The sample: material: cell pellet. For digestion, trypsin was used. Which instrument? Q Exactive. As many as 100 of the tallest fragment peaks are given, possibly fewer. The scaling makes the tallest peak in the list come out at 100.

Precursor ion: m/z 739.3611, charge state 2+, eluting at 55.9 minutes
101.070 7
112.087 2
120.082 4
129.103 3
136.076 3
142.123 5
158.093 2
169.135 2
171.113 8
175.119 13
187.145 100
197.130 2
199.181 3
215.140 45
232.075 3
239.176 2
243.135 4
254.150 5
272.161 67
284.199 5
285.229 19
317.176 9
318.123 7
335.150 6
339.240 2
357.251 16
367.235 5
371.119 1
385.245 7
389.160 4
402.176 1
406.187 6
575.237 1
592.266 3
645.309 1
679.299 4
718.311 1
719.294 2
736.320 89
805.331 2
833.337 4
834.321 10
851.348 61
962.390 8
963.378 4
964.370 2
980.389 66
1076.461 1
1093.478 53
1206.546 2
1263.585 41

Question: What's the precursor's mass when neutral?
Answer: Evaluating 2 × (m/z − 1.00728) gives 1476.708 Da.

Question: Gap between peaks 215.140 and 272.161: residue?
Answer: A difference of 57.021 is observed; it matches glycine (G), residue mass 57.021.

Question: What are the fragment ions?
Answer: [(175.119, "y1"), (335.150, "y2"), (406.187, "y3"), (592.266, "y4"), (679.299, "y5"), (736.320, "y6"), (851.348, "y7"), (980.389, "y8"), (1093.478, "y9"), (1263.585, "y11"), (215.140, "b2"), (272.161, "b3"), (385.245, "b4"), (158.093, "y1-NH3"), (318.123, "y2-NH3"), (389.160, "y3-NH3"), (575.237, "y4-NH3"), (718.311, "y6-H2O"), (719.294, "y6-NH3"), (833.337, "y7-H2O"), (834.321, "y7-NH3"), (197.130, "b2-H2O"), (254.150, "b3-H2O"), (367.235, "b4-H2O"), (187.145, "a2"), (357.251, "a4"), (171.113, "internal-IG"), (232.075, "internal-AC[+57.0215]"), (243.135, "internal-IE"), (284.199, "internal-IGI"), (402.176, "internal-GSWA"), (112.087, "R-NH3 immonium")]

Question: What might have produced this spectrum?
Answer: TIGIIEN[+0.9840]GSWAC[+57.0215]R [near certain]

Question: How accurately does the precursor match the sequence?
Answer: The calculated m/z equals 739.3588; accordingly, the error equals +3.1 ppm.

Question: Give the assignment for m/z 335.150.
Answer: The peak at m/z 335.150 is assigned to y2, which represents the last 2 residues (CR), charge 1+.